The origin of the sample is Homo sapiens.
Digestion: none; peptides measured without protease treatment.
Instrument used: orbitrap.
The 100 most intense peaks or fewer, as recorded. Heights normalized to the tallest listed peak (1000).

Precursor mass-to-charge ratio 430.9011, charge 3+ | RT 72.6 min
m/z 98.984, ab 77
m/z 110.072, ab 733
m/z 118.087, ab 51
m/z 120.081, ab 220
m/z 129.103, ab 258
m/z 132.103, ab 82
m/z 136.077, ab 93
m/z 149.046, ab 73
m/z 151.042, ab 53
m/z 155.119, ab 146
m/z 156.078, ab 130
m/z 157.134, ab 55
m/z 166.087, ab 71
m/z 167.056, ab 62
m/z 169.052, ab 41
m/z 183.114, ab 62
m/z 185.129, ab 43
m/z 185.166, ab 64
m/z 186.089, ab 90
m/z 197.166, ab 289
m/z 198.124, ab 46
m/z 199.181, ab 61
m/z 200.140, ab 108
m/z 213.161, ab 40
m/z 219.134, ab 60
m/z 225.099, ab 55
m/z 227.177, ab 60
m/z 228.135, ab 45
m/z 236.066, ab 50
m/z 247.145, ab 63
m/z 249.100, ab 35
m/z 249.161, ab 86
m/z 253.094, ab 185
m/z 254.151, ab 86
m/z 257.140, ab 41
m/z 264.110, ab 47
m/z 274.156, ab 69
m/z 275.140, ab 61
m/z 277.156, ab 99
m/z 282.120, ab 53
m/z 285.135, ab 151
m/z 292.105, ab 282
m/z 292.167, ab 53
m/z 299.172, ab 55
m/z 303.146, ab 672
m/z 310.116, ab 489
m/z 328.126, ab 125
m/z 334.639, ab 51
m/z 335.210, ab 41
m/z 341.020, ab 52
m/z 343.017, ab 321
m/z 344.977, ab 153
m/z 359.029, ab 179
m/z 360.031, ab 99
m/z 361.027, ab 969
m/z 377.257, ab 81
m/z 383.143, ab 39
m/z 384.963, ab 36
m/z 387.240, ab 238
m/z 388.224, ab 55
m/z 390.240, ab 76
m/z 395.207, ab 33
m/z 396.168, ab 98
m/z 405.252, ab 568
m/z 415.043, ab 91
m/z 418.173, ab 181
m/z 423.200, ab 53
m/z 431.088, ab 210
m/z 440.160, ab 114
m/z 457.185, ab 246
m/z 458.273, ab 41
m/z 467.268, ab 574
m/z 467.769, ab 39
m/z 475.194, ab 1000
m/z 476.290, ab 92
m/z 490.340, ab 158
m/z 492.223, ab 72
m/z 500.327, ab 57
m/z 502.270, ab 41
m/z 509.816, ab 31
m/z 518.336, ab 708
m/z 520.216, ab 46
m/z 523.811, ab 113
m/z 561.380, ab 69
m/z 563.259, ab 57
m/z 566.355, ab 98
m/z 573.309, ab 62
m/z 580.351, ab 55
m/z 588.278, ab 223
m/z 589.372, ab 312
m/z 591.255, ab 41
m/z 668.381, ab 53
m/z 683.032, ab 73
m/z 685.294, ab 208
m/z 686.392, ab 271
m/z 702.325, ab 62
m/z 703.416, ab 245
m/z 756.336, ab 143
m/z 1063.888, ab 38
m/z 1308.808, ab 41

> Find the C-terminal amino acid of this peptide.
It is phenylalanine (F).

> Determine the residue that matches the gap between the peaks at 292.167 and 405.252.
The step is 113.085; leucine or isoleucine (L/I) has residue mass 113.084 and matches it.

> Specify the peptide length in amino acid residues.
A total of 11 residues.

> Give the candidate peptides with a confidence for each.
KYILANIGDHF
Confidence: 0.99

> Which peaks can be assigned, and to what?
475.194 [y4]; 110.072 [immonium H]; 518.336 [b4]; 303.146 [y2]; 405.252 [b3]; 310.116 [int(GDH)]; 589.372 [b5]; 686.392 [b6-NH3]; 457.185 [y4-H2O]; 703.416 [b6]; 387.240 [b3-H2O]; 588.278 [y5]; 120.081 [immonium F]; 685.294 [y6-NH3]; 253.094 [int(DH)]; 418.173 [y3]; 490.340 [a4]; 285.135 [y2-H2O]; 756.336 [y7-NH3]; 200.140 [int(NI-CO)]; 277.156 [int(YI)]; 136.077 [immonium Y]; 186.089 [int(AN)]; 249.161 [int(YI-CO)]; 377.257 [a3]; 390.240 [int(YIL)]; 166.087 [y1]; 274.156 [b2-H2O]; 561.380 [a5]; 702.325 [y6]; 275.140 [b2-NH3]; 199.181 [int(IL-CO)]; 227.177 [int(IL)]; 500.327 [b4-H2O]; 157.134 [int(LA-CO)]; 388.224 [b3-NH3]; 225.099 [int(DH-CO)]; 299.172 [int(LAN)]; 423.200 [int(IGDH)]; 292.167 [b2]; 228.135 [int(NI)]; 185.129 [int(LA)]

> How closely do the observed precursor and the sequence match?
The error is +3.6 ppm, given a calculated m/z of 430.8996.

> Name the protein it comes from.
Lysine-specific demethylase 3A (KDM3A, Q9Y4C1), residues 619 to 629.